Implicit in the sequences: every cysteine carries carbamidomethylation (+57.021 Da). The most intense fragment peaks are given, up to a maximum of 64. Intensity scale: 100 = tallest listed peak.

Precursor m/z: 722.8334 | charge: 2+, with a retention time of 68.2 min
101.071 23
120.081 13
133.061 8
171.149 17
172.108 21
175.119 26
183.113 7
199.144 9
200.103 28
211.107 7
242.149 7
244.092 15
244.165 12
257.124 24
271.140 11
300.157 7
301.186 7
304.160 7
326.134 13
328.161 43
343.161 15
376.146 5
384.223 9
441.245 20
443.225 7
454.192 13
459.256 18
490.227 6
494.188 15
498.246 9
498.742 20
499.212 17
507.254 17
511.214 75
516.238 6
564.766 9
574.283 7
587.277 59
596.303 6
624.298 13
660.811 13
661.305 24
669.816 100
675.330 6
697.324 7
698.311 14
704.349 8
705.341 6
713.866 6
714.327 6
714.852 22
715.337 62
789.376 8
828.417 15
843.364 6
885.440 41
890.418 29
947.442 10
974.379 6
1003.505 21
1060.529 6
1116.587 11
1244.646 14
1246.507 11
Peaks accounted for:
y1	175.119
y6	843.364
y10	1246.507
b2	199.144
a2	171.149
precursor-NH3++	714.327
immonium Q	101.071
Ranked matches:
1. VVSGQMTYM[Oxidation]EQR - favoured
2. VVSGQM[Oxidation]TYMEQR - outside chance
Precursor neutral mass: 1443.652 Da

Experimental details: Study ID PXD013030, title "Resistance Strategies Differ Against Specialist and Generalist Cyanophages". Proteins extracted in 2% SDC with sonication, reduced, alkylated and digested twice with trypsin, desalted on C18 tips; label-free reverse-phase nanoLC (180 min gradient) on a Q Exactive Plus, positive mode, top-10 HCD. The sample: organism: Synechococcus; treatment: cyanophage infection. Proteins were subjected to digestion with trypsin. Fragmentation type: HCD.